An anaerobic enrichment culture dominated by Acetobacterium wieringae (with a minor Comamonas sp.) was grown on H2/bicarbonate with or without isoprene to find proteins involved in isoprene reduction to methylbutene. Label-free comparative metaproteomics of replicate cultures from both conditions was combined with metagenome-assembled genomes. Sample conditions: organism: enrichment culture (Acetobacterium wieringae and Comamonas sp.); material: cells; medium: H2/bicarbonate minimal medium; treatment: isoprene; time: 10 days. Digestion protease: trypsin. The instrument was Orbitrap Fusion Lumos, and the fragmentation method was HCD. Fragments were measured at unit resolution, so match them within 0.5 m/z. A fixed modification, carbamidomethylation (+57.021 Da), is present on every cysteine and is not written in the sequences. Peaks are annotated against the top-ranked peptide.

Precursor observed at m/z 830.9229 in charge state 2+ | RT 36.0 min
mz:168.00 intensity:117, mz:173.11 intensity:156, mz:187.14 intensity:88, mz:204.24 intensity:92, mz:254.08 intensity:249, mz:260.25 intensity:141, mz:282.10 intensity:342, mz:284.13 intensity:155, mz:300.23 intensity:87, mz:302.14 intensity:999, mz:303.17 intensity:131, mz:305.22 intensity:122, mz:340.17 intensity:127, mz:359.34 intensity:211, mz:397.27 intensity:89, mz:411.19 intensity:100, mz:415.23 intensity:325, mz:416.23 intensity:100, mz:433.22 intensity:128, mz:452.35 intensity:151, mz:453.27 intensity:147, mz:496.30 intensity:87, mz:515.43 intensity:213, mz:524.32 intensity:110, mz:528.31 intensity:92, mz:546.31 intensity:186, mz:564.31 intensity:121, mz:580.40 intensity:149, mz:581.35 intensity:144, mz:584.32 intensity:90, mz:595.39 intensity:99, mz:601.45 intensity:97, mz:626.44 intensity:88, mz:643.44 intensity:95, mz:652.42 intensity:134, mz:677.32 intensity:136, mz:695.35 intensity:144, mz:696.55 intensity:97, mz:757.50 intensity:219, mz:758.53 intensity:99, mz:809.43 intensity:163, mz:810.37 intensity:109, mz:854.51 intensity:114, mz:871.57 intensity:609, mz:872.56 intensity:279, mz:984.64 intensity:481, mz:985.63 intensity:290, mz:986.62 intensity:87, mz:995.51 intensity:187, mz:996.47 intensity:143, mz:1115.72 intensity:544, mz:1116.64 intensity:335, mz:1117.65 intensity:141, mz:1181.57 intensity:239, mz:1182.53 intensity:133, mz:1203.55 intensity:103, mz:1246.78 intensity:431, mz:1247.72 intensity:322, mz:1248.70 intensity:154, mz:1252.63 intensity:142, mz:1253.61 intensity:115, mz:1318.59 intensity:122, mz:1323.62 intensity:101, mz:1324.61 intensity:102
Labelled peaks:
260.25	y2+ +IK
359.34	y3+ +V
515.43	y5+ +GV
643.44	y6+ +Q
757.50	y7+ +N
871.57	y8+ +N
984.64	y9+ +I
1115.72	y10+ +M
1246.78	y11+ +M
173.11	b2+ +DG
302.14	b3+ +E
415.23	b4+ +I
546.31	b5+ +M
677.32	b6+ +M
1203.55	b11+
626.44	y6-NH3+
854.51	y8-NH3+
284.13	b3-H2O+
397.27	b4-H2O+
528.31	b5-H2O+
416.23	b4+ isotope
758.53	y7+ isotope
872.56	y8+ isotope
985.63	y9+ isotope
1116.64	y10+ isotope
1247.72	y11+ isotope
Match: DGEIMMINNQGVVIK
P(correct): 0.99
Modifications: none
Bonds covered: 12 of 14
Measured neutral mass: 1659.831 Da
Residues whose order the peaks leave open: D1-G2, I14-K15